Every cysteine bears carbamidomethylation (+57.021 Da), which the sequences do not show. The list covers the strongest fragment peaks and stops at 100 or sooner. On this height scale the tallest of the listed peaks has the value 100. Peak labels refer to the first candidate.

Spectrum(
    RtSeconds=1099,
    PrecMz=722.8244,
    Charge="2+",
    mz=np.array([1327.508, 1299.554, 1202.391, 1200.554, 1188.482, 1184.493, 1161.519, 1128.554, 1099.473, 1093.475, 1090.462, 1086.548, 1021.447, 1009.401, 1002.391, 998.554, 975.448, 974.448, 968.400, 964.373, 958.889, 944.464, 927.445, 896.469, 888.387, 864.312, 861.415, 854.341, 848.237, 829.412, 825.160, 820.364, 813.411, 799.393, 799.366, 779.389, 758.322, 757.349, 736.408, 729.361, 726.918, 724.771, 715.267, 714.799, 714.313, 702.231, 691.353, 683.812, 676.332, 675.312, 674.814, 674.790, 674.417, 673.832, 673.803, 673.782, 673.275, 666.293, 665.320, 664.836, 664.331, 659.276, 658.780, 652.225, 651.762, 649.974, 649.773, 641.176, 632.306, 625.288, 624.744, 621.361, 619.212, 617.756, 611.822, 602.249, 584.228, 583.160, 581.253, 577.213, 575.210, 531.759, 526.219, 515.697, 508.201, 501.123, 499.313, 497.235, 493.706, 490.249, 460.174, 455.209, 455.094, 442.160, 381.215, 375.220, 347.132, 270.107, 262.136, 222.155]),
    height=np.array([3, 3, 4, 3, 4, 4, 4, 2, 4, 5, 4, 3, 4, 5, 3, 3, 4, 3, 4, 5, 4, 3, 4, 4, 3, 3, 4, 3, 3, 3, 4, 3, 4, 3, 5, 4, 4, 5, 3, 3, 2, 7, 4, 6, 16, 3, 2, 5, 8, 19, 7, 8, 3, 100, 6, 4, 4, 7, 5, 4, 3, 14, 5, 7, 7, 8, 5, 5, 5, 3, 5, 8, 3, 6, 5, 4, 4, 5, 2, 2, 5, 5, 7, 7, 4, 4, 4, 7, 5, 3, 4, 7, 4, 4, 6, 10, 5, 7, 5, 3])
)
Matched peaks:
262.136  y2
375.220  y3
490.249  y4
584.228  b4
649.773  b10 2+
658.780  y10 2+
673.832  precursor-H3PO4 2+
714.313  precursor-NH3 2+
861.415  y7
1021.447  y8
1090.462  y9-H3PO4
1200.554  b10-H3PO4
First choice: KKS[Phospho]CEEIDLDK (99%)
Formula: C56H98N15O25PS | Calculated mass: 1443.6317 Da | Error: +1.8 ppm | Matched intensity: 28% | Bond coverage: 7 of 10 | Source protein: Lysine-rich coiled-coil protein 1 (KRCC1, Q9NPI7) | Organism: Homo sapiens | Residues whose order the peaks leave open: K2-S3, E5-I7

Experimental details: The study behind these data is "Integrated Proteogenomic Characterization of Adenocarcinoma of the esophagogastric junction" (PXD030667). The sample material stems from Homo sapiens. The peptides come from proteins digested with trypsin. Data acquired on autoflex.